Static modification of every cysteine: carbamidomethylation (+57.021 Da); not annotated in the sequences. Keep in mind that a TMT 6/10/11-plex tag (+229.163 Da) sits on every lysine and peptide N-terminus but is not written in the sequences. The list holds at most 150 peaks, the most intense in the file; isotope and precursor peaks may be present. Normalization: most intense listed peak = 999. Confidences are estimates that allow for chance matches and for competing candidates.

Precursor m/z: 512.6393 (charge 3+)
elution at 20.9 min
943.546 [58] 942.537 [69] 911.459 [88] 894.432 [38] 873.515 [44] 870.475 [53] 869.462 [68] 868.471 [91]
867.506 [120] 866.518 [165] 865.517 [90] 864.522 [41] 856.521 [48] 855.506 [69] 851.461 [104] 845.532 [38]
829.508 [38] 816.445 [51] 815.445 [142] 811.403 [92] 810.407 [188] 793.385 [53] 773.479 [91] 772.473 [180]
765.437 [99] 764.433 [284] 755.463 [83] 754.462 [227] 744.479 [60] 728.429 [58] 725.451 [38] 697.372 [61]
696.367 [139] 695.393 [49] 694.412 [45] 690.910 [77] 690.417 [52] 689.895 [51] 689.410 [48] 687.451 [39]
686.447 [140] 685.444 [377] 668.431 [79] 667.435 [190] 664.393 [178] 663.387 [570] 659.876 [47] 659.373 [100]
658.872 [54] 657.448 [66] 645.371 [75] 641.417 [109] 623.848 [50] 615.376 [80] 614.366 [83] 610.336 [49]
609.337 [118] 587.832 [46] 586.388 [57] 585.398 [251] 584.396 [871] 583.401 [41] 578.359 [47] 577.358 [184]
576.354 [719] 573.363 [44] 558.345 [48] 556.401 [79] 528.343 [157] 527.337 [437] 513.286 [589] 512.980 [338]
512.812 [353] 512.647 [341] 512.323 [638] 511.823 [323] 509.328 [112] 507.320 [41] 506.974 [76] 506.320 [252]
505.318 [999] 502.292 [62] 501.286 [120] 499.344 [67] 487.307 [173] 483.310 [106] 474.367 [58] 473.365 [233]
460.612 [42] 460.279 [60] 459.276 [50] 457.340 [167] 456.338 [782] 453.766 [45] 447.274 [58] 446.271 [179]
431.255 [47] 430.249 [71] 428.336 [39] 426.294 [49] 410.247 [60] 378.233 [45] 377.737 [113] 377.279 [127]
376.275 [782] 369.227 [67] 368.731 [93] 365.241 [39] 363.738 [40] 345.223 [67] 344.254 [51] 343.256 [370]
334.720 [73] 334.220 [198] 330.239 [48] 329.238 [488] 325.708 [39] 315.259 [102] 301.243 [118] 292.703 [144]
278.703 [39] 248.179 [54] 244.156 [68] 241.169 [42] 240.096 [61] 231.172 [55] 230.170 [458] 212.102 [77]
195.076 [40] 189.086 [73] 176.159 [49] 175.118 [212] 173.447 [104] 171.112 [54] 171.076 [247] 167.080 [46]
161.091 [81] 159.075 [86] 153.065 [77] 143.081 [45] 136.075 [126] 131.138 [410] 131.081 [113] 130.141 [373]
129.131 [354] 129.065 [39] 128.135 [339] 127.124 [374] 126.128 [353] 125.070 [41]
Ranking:
  LLQTSTSAEK 0.99
Modified residues: only the fixed ones
Mass error: -0.7 ppm
Intensity explained: 54%
Cleavages seen: 9 of 9
Protein: Proteasome subunit alpha type-4-A (PAC1, O81148)
Protein positions: 55-64
Protein's organism: Arabidopsis thaliana
Observed mass: 1534.896 Da
Ions assigned: reporter ion at 126.128, reporter ion at 127.124, reporter ion at 128.135, reporter ion at 129.131, reporter ion at 130.141, int SA-CO at 131.081, reporter ion at 131.138, int SA at 159.075, int TS-CO at 161.091, int TS-H2O at 171.076, int TS at 189.086, intact tag at 230.170, intact tag isotope at 231.172, y(2)-H2O++ at 244.156, a(1) at 315.259, b(1) at 343.256, y(1) at 376.275, y(1) isotope at 377.279, b(2) at 456.338, b(2) isotope at 457.340, y(2)-H2O at 487.307, y(2) at 505.318, y(2) isotope at 506.320, y(2) 2nd isotope at 507.320, a(3) at 556.401, y(3)-H2O at 558.345, y(3) at 576.354, y(3) isotope at 577.358, y(3) 2nd isotope at 578.359, b(3) at 584.396, b(3) isotope at 585.398, y(4)-H2O at 645.371, a(4) at 657.448, y(4) at 663.387, y(4) isotope at 664.393, b(4)-H2O at 667.435, b(4) at 685.444, b(4) isotope at 686.447, b(4) 2nd isotope at 687.451, a(5) at 744.479, b(5)-H2O at 754.462, b(5)-H2O isotope at 755.463, y(5) at 764.433, y(5) isotope at 765.437, b(5) at 772.473, b(5) isotope at 773.479, a(6) at 845.532, y(6) at 851.461, b(6)-H2O at 855.506, b(6) at 873.515, b(7)-H2O at 942.537, b(7)-H2O isotope at 943.546

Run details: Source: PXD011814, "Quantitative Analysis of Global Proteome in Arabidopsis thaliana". Source organism: Arabidopsis thaliana. Digest: trypsin. Fragmentation was carried out by HCD, with Q Exactive as the instrument.